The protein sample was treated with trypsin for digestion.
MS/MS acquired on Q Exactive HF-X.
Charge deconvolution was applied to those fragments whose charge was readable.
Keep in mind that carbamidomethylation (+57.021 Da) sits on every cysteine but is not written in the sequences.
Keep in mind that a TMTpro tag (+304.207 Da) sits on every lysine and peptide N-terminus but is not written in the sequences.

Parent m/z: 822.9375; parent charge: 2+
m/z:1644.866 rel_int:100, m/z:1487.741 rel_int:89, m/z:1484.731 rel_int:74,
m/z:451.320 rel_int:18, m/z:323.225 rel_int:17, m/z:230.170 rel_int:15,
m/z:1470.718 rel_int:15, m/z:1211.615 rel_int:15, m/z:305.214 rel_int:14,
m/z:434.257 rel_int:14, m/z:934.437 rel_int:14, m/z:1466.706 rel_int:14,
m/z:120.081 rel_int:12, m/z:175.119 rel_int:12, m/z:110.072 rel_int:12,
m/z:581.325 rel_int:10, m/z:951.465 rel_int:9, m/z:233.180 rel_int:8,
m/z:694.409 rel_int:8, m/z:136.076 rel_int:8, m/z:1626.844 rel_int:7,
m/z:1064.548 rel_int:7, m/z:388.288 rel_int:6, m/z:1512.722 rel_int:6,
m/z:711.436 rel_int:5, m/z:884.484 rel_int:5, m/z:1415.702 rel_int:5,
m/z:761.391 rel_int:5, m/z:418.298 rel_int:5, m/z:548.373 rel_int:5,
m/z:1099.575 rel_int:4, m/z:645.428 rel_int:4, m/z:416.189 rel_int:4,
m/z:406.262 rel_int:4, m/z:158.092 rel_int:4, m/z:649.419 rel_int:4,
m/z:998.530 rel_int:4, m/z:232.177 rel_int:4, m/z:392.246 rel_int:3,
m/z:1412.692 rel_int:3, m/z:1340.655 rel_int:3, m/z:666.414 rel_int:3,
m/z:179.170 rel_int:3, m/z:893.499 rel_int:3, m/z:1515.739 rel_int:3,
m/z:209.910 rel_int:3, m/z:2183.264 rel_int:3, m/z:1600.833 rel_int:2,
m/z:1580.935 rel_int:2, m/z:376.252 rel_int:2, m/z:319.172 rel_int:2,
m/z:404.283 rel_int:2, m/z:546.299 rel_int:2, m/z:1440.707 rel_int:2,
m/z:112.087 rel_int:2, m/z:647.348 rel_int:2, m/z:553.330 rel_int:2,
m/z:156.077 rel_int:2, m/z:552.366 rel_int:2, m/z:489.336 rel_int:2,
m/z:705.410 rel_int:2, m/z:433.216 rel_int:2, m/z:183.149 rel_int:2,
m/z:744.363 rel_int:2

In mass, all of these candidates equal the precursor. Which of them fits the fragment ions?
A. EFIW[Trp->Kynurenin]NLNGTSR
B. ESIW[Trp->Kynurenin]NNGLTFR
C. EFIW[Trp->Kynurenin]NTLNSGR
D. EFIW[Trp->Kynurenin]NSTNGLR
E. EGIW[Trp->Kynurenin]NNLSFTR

Answer: C, EFIW[Trp->Kynurenin]NTLNSGR.

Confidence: 90%
Interpreted peaks: 112.087: immonium R-NH3, 120.081: immonium F, 158.092: y1-NH3, 175.119: y1, 305.214: intact tag, 319.172: y3, 406.262: a1, 416.189: y4-NH3, 433.216: y4, 434.257: b1, 546.299: y5, 553.330: a2, 581.325: b2, 647.348: y6, 666.414: a3, 694.409: b3, 744.363: y7-NH3, 761.391: y7, 884.484: b4, 934.437: y8-NH3, 951.465: y8, 998.530: b5, 1064.548: y9, 1099.575: b6, 1211.615: y10, 1644.866: prec